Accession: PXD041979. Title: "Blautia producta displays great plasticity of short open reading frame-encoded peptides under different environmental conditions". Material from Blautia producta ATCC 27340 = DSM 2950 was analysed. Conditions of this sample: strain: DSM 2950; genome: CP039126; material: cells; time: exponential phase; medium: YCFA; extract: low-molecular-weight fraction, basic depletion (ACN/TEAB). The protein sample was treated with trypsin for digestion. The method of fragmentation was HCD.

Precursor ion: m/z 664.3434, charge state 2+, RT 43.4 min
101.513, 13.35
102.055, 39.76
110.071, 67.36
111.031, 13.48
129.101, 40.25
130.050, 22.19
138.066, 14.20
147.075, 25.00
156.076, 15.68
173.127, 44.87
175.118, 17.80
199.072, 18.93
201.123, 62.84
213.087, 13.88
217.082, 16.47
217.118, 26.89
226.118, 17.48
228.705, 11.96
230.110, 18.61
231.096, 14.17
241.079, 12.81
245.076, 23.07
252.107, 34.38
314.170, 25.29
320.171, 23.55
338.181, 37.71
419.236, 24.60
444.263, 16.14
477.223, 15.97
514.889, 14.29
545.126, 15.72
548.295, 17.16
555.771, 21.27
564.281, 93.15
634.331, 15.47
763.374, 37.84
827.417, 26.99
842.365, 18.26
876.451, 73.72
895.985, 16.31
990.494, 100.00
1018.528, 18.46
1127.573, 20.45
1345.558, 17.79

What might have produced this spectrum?
SIHNIENTPFR
Est. probability: 99%

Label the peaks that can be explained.
y(8) 990.494
y(9)²⁺ 564.281
y(7) 876.451
immonium H 110.071
b(2) 201.123
a(2) 173.127
immonium E 102.055
y(6) 763.374
b(3) 338.181
int(HN) 252.107
y(3) 419.236
b(3)-H2O 320.171
y(9)-NH3²⁺ 555.771
y(9) 1127.573
y(1) 175.118
y(5) 634.331